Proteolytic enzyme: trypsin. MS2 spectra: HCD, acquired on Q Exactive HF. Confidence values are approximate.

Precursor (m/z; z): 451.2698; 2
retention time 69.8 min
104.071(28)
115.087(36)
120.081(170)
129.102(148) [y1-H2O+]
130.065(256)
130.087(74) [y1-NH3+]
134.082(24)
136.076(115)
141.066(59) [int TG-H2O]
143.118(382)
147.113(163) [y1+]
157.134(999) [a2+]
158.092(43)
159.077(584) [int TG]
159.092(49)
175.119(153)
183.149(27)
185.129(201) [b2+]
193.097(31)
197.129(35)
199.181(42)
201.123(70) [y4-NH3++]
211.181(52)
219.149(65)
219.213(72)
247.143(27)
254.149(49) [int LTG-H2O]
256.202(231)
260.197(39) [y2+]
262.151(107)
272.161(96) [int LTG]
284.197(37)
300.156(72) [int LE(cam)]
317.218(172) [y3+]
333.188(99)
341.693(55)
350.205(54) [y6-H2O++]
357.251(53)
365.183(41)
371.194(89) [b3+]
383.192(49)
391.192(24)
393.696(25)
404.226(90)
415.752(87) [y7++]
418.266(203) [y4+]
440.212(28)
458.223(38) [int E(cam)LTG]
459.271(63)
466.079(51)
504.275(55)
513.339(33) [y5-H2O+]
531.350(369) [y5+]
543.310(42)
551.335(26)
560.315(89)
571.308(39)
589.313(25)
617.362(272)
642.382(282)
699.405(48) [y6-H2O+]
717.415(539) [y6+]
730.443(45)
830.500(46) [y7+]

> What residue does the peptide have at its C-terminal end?
The residue is lysine (K).

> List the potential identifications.
ALE(cam)LTGLK
ID confidence: high

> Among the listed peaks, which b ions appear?
b2 and b3.

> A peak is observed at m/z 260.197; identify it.
Peak m/z 260.197 -> y2+: the last 2 residues (LK), charge 1+.

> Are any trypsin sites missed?
Count: 0.